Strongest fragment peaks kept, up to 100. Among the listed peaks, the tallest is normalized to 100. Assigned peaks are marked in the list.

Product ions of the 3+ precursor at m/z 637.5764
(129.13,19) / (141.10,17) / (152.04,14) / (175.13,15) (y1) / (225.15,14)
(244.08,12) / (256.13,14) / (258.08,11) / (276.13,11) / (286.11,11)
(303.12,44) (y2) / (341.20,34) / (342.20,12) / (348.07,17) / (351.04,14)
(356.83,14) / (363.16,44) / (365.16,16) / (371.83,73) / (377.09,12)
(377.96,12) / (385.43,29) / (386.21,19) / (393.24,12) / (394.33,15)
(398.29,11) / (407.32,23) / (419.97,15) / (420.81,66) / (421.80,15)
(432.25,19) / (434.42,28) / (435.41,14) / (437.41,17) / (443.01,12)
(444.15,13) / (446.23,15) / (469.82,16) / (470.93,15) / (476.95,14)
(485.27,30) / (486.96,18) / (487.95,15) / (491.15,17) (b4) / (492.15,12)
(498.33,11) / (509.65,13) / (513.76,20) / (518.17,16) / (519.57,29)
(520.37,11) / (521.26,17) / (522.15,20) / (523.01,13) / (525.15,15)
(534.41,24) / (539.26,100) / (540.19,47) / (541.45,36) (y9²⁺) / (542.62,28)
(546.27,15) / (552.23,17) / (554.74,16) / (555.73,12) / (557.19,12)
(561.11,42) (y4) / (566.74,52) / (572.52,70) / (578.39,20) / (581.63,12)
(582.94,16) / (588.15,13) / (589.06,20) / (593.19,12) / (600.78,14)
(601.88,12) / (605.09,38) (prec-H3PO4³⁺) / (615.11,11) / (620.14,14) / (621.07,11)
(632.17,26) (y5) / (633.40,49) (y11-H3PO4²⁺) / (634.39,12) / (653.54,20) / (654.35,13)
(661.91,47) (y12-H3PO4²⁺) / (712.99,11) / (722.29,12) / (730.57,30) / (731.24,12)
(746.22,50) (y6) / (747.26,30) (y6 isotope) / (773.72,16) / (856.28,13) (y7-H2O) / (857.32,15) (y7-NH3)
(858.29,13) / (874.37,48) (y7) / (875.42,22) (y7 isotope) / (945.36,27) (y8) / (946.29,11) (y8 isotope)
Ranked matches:
#1 S[+79.9663]VSHGS[+79.9663]NHAQNAEEQR | medium, 75%
#2 SVS[+79.9663]HGS[+79.9663]NHAQNAEEQR | very low, 25%
The site of the modification is ambiguous.
From protein: Protein PRRC2C (Prrc2c, Q3TLH4); Precursor neutral mass: 1909.707 Da

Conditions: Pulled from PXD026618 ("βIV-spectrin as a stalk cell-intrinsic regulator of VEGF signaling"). The sample under study is from Mus musculus. The sample: material: endothelial cells; extract: phosphopeptide enrichment, TiO2. For these measurements the instrument was Orbitrap Fusion Lumos. MS2 resolution: low (0.5 m/z tolerance).